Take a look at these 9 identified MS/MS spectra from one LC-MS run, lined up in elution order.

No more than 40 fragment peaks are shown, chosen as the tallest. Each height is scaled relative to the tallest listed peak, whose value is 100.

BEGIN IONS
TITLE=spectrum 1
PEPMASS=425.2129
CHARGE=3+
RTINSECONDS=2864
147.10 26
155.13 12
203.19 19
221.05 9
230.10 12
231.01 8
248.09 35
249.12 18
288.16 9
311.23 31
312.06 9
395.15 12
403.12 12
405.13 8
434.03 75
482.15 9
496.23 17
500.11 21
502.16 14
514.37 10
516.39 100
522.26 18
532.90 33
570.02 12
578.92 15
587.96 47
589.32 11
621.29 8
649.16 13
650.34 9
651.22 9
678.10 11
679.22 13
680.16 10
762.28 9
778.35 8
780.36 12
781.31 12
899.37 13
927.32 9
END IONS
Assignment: VMRDFETFTK (99%)
Calculated monoisotopic mass: 1272.6173 Da
Share of listed intensity explained: 27%
Taxon: Filifactor alocis
Precursor neutral mass: 1272.617 Da
Interpreted peaks: 147.10 (y1); 248.09 (y2); 395.15 (y3); 496.23 (y4); 522.26 (y8²⁺); 587.96 (y9²⁺); 502.16 (b4); 649.16 (b5); 778.35 (b6); 230.10 (y2-H2O)

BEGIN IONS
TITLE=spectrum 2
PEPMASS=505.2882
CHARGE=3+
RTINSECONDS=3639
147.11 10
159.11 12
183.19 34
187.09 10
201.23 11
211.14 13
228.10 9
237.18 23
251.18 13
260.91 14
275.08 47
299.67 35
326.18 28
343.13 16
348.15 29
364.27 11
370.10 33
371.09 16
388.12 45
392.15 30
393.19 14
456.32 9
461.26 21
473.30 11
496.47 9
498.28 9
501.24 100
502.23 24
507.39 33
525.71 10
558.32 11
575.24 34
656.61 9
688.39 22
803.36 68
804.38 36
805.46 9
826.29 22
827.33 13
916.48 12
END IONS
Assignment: HHLIPIDINLSNK (99%)
Calculated monoisotopic mass: 1512.8413 Da
Share of listed intensity explained: 67%
Taxon: Filifactor alocis
Precursor neutral mass: 1512.843 Da
Interpreted peaks: 147.11 (y1); 348.15 (y3); 461.26 (y4); 575.24 (y5); 688.39 (y6); 803.36 (y7); 916.48 (y8); 507.39 (y9²⁺); 275.08 (b2); 388.12 (b3); 501.24 (b4); 251.18 (b4²⁺); 299.67 (b5²⁺); 826.29 (b7); 558.32 (y5-NH3); 498.28 (y9-H2O²⁺); 370.10 (b3-H2O); 502.23 (b4 13C); 804.38 (y7 13C); 827.33 (b7 13C)

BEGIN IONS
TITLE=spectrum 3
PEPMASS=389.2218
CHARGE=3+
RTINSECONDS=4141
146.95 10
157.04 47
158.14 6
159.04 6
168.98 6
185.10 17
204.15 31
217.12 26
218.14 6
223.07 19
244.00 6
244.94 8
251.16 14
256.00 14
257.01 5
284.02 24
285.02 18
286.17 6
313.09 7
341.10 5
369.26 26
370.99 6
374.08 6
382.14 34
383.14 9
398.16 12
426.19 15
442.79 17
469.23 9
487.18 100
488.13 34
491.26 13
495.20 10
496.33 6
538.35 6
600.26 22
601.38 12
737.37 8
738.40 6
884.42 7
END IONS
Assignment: IAPFHIPWGK (99%)
Calculated monoisotopic mass: 1164.6444 Da
Share of listed intensity explained: 58%
Taxon: Filifactor alocis
Precursor neutral mass: 1164.644 Da
Interpreted peaks: 146.95 (y1); 204.15 (y2); 487.18 (y4); 244.00 (y4²⁺); 600.26 (y5); 737.37 (y6); 369.26 (y6²⁺); 884.42 (y7); 442.79 (y7²⁺); 491.26 (y8²⁺); 185.10 (b2); 284.02 (b5²⁺); 469.23 (y4-H2O); 157.04 (a2); 488.13 (y4 13C)

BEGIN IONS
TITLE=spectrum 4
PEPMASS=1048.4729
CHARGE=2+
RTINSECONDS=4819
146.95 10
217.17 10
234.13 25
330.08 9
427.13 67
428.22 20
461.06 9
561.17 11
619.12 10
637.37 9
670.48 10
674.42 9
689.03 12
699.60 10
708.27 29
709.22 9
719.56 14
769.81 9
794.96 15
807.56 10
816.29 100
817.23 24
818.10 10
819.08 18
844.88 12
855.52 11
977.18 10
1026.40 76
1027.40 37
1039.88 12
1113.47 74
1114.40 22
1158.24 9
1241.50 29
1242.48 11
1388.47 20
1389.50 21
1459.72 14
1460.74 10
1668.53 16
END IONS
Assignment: EDFNMAFQSPIPSQEEAR (90%)
Calculated monoisotopic mass: 2094.9317 Da
Share of listed intensity explained: 61%
Taxon: Filifactor alocis
Precursor neutral mass: 2094.931 Da
Interpreted peaks: 816.29 (y7); 1026.40 (y9); 1113.47 (y10); 1241.50 (y11); 1388.47 (y12); 1459.72 (y13); 637.37 (b5); 708.27 (b6); 855.52 (b7); 619.12 (b5-H2O); 217.17 (a2); 709.22 (b6 13C); 817.23 (y7 13C); 1027.40 (y9 13C); 1114.40 (y10 13C); 1242.48 (y11 13C); 1389.50 (y12 13C); 1460.74 (y13 13C)

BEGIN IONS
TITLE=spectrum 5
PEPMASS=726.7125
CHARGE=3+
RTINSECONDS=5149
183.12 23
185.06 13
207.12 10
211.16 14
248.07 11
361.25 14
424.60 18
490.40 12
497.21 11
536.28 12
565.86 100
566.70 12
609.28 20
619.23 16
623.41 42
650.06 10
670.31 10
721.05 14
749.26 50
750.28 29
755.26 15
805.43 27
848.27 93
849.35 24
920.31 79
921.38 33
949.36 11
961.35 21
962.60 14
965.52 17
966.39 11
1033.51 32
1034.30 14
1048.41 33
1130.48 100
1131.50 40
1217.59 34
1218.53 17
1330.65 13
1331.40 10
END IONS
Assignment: YKGDADVVLSPLDSVEELTK (99%)
Calculated monoisotopic mass: 2177.1103 Da
Share of listed intensity explained: 76%
Taxon: Filifactor alocis
Precursor neutral mass: 2177.116 Da
Interpreted peaks: 248.07 (y2); 361.25 (y3); 490.40 (y4); 619.23 (y5); 805.43 (y7); 920.31 (y8); 1033.51 (y9); 1130.48 (y10); 565.86 (y10²⁺); 1217.59 (y11); 609.28 (y11²⁺); 1330.65 (y12); 650.06 (b6); 749.26 (b7); 848.27 (b8); 424.60 (b8²⁺); 961.35 (b9); 1048.41 (b10); 750.28 (b7 13C); 849.35 (b8 13C); 921.38 (y8 13C); 1131.50 (y10 13C); 1218.53 (y11 13C)

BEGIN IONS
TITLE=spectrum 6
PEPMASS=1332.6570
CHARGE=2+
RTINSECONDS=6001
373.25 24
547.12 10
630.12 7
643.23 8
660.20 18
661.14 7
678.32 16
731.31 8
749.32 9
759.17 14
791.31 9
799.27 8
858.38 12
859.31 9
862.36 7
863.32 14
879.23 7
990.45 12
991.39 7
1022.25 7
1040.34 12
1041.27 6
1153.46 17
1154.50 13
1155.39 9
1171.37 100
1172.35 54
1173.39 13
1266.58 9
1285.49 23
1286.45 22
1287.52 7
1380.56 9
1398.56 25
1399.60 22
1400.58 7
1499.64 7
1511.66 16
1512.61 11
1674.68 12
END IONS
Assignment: ISFDSQLAQYILNPSEVEQEPEK (99%)
Calculated monoisotopic mass: 2663.2966 Da
Share of listed intensity explained: 77%
Taxon: Filifactor alocis
Precursor neutral mass: 2663.299 Da
Interpreted peaks: 373.25 (y3); 630.12 (y5); 759.17 (y6); 858.38 (y7); 1171.37 (y10); 1285.49 (y11); 643.23 (y11²⁺); 1398.56 (y12); 1511.66 (y13); 1674.68 (y14); 678.32 (b6); 791.31 (b7); 862.36 (b8); 990.45 (b9); 1153.46 (b10); 1266.58 (b11); 1380.56 (y12-H2O); 660.20 (b6-H2O); 991.39 (b9 13C); 1154.50 (b10 13C); 1172.35 (y10 13C); 1286.45 (y11 13C); 1399.60 (y12 13C); 1512.61 (y13 13C)

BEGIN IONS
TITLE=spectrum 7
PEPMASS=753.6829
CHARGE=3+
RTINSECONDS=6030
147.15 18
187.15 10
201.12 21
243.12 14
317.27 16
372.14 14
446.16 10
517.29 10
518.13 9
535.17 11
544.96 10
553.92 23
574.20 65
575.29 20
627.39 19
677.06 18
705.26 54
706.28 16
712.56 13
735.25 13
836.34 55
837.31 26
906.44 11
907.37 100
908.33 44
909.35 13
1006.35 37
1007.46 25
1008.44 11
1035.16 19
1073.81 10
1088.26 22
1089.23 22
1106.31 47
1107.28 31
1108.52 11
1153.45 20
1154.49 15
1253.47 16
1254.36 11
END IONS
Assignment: EALEEYGENAFVAMMGAEAVK (99%)
Calculated monoisotopic mass: 2258.0235 Da
Share of listed intensity explained: 79%
Taxon: Filifactor alocis
Precursor neutral mass: 2258.027 Da
Interpreted peaks: 147.15 (y1); 317.27 (y3); 446.16 (y4); 517.29 (y5); 574.20 (y6); 705.26 (y7); 836.34 (y8); 907.37 (y9); 1006.35 (y10); 1153.45 (y11); 201.12 (b2); 735.25 (b6); 1035.16 (b9); 1106.31 (b10); 553.92 (b10²⁺); 1253.47 (b11); 627.39 (b11²⁺); 677.06 (b12²⁺); 712.56 (b13²⁺); 575.29 (y6 13C); 706.28 (y7 13C); 837.31 (y8 13C); 908.33 (y9 13C); 1107.28 (b10 13C); 1154.49 (y11 13C); 1254.36 (b11 13C)

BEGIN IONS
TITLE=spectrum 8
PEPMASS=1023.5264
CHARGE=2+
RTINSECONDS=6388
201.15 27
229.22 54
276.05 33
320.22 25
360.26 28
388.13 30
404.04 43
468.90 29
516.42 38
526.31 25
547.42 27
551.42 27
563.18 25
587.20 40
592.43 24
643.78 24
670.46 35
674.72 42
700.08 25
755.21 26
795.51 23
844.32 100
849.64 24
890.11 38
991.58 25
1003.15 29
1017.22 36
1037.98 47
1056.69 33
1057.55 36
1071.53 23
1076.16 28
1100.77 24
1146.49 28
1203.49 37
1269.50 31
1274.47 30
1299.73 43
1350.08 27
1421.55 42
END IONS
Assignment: DLLEEM(+15.99)GGEVIGLASIIDR (90%)
Calculated monoisotopic mass: 2045.0351 Da
Share of listed intensity explained: 27%
Taxon: Filifactor alocis
Precursor neutral mass: 2045.038 Da
Interpreted peaks: 516.42 (y4); 674.72 (y6); 844.32 (y8); 1056.69 (y10); 1299.73 (y13); 229.22 (b2); 1071.53 (b10-H2O); 201.15 (a2)

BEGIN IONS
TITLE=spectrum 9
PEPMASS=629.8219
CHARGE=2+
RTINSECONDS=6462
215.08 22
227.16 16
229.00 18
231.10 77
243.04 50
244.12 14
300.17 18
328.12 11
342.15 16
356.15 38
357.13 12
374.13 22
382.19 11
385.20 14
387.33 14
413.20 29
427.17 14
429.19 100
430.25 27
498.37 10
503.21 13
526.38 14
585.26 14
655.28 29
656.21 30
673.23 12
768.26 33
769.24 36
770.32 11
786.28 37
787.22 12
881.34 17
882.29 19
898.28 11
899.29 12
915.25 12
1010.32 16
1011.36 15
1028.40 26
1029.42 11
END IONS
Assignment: GDNSPMAIIELV (90%)
Calculated monoisotopic mass: 1257.6275 Da
Share of listed intensity explained: 51%
Taxon: Filifactor alocis
Precursor neutral mass: 1257.629 Da
Interpreted peaks: 231.10 (y2); 374.13 (b4); 673.23 (b7); 786.28 (b8); 899.29 (b9); 1028.40 (b10); 342.15 (y3-H2O); 356.15 (b4-H2O); 585.26 (b6-NH3); 655.28 (b7-H2O); 656.21 (b7-NH3); 768.26 (b8-H2O); 769.24 (b8-NH3); 881.34 (b9-H2O); 882.29 (b9-NH3); 1010.32 (b10-H2O); 770.32 (b8-NH3 13C); 787.22 (b8 13C); 1029.42 (b10 13C)

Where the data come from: Species sampled: Filifactor alocis. The sample: material: cells; medium: fastidious anaerobe agar; time: 3 days; extract: tryptic digest (PreOmics iST). Digested with trypsin. Recorded with HCD fragmentation (instrument: Orbitrap Fusion). Fragment tolerance: 0.5 m/z.